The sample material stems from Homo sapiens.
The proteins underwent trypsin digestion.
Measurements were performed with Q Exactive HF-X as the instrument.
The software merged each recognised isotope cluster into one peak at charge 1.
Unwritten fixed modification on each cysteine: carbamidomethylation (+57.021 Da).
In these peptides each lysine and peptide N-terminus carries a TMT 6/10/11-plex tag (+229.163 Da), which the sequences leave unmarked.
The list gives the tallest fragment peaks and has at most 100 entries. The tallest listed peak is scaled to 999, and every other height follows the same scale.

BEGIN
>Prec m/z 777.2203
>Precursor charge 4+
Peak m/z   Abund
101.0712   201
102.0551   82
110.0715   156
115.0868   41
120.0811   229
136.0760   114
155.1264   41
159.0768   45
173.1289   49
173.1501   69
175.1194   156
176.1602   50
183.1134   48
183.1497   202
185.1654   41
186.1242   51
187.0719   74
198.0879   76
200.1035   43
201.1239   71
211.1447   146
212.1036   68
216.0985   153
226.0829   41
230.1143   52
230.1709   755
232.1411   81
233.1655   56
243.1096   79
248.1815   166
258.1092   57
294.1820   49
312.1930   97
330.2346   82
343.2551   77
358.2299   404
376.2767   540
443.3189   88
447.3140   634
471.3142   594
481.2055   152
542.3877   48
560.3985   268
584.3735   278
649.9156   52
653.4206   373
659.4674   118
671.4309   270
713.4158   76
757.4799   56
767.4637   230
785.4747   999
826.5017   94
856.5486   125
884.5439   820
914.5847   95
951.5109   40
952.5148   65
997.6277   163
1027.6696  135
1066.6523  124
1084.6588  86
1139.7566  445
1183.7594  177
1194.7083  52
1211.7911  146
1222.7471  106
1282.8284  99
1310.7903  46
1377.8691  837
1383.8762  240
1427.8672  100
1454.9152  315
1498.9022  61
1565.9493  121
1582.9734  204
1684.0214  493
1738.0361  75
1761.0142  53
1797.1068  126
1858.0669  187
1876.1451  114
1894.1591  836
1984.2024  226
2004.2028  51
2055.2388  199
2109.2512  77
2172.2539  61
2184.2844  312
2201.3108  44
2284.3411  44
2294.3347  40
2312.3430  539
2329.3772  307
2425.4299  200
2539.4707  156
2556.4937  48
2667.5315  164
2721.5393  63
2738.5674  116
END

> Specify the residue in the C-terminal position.
Lysine, written K.

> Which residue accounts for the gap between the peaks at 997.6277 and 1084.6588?
Observed difference: 87.0311. Matching residue: serine (S). Residue mass: 87.0320.

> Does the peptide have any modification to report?
No, none.

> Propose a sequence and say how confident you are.
LQVTNVLSQPLTQATVKLEHAK
Match confidence: secure, 99%

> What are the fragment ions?
y1 (376.2767), y2 (447.3140), y3 (584.3735), y4 (713.4158), y5 (826.5017), y6 (1183.7594), y7 (1282.8284), y8 (1383.8762), y9 (1454.9152), y10 (1582.9734), y11 (1684.0214), y12 (1797.1068), y13 (1894.1591), y15 (2109.2512), b1 (343.2551), b2 (471.3142), b4 (671.4309), b5 (785.4747), b6 (884.5439), b7 (997.6277), b8 (1084.6588), y10-NH3 (1565.9493), y13-H2O (1876.1451), y14-H2O (2004.2028), b4-H2O (653.4206), b5-H2O (767.4637), b8-H2O (1066.6523), b9-H2O (1194.7083), a2 (443.3189), a3 (542.3877), a5 (757.4799), a6 (856.5486), VT-CO internal (173.1289), VT-H2O internal (183.1134), PL-CO internal (183.1497), TN-H2O internal (198.0879), QA internal (200.1035), VT internal (201.1239), PL internal (211.1447), TQ-H2O internal (212.1036), TN internal (216.0985), TQ internal (230.1143), PLT-H2O internal (294.1820), PLT internal (312.1930), immonium Q (101.0712), immonium E (102.0551), immonium H (110.0715), intact tag (230.1709)

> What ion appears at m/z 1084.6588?
m/z 1084.6588 is labelled b8, which refers to the first 8 residues (LQVTNVLS), charge 1+.

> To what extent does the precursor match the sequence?
The calculated m/z comes out at 777.2205, for an error of -0.3 ppm.

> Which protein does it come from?
Dolichyl-diphosphooligosaccharide--protein glycosyltransferase subunit 2 (RPN2, P04844), residues 290 to 311.